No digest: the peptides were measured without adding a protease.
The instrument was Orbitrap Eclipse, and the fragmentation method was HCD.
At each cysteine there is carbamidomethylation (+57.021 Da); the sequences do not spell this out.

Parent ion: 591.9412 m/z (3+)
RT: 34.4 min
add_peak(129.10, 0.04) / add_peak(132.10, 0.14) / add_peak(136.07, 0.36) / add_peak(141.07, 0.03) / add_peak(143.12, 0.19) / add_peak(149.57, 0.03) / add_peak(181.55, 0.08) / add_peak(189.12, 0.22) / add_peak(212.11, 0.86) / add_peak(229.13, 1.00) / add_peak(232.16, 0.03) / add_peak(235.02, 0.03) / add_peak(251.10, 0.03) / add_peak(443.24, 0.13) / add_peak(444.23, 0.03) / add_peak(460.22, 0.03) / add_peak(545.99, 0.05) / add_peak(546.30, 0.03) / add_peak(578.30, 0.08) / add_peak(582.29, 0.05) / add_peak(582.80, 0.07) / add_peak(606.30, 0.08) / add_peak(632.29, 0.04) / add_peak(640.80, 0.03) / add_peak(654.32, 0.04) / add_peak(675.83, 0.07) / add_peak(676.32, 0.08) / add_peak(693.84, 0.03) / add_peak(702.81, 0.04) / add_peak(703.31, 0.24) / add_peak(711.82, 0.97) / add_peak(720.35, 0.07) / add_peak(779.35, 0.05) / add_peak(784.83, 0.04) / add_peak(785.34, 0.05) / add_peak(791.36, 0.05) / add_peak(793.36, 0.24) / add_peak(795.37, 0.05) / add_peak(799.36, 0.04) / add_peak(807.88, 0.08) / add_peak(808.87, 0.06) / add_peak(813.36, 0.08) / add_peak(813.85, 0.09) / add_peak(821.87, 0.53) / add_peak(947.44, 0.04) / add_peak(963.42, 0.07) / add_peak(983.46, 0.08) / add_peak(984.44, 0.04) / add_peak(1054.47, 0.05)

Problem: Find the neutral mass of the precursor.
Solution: 1772.802 Da, which is the difference m/z − 1.00728 multiplied by 3.

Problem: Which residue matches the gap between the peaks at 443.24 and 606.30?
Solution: Measured gap 163.06 versus residue mass 163.06: a match to tyrosine (Y).

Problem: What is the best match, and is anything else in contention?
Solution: {"RATNYNAGDRSTDYGI": 0.99}

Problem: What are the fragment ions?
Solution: 132.10 y1+ | 136.07 immonium Y | 189.12 y2+ | 443.24 b4+ | 460.22 internal DRST | 578.30 a5+ | 606.30 b5+ | 654.32 b12++ | 702.81 b13-H2O++ | 703.31 b6-NH3+ | 711.82 b13++ | 720.35 b6+ | 784.83 b14-NH3++ | 785.34 b14-NH3++ isotope | 793.36 b14++ | 813.36 b15-NH3++ | 821.87 b15++ | 963.42 b9+ | 983.46 y9+ | 1054.47 y10+